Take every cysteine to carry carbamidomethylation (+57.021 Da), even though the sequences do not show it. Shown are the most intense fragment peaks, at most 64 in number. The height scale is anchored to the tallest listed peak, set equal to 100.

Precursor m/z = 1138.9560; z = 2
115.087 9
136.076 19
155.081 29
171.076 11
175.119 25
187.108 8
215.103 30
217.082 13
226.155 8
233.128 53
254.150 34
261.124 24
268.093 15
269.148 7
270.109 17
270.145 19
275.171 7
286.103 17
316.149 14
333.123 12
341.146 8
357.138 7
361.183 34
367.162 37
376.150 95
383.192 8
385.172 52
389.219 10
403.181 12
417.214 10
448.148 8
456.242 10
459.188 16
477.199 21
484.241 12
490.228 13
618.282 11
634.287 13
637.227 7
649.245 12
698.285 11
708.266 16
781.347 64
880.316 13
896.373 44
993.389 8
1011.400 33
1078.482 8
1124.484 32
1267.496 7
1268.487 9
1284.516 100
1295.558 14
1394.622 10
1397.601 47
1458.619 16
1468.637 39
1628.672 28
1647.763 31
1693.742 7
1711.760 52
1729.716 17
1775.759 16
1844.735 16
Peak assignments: 175.119 y1 +R, 361.183 y3 +GE, 490.228 y4 +E, 618.282 y5 +Q, 781.347 y6 +Y, 896.373 y7 +D, 1011.400 y8 +D, 1124.484 y9 +L, 1284.516 y10 +C, 1397.601 y11 +I, 1468.637 y12 +A, 1628.672 y13 +C, 1729.716 y14 +T, 1844.735 y15 +D, 270.109 b3 +GDP, 649.245 b6 +YDT, 880.316 b8 +CA, 993.389 b9 +I, 1267.496 y10-NH3, 217.082 internal DT, 233.128 internal PY-CO, 261.124 internal PY, 333.123 internal TCA, 376.150 internal DPY, 448.148 internal DTCA, 477.199 internal PYDT, 637.227 internal PYDTC, 708.266 internal PYDTCA, 136.076 imm. Y
Proposed peptide: GDPYDTCAICLDDYQEGER [99%]
Modifications: only the fixed ones; Monoisotopic mass: 2275.8998 Da; Bond coverage: 15 of 18; Measured neutral mass: 2275.897 Da; Residues whose order the peaks leave open: G1-P3, G17-E18

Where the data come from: Species listed for the study: Spodoptera frugiperda and Trichoplusia ni. Sample conditions: strain: Sf21; material: cells; extract: tryptic peptides, high pH reversed-phase prefractionated; method: MaxQuant Andromeda peak list, HCD FTMS. The proteins had been digested by trypsin. Processing: isotope clusters collapsed and converted to charge 1; other peaks left as measured.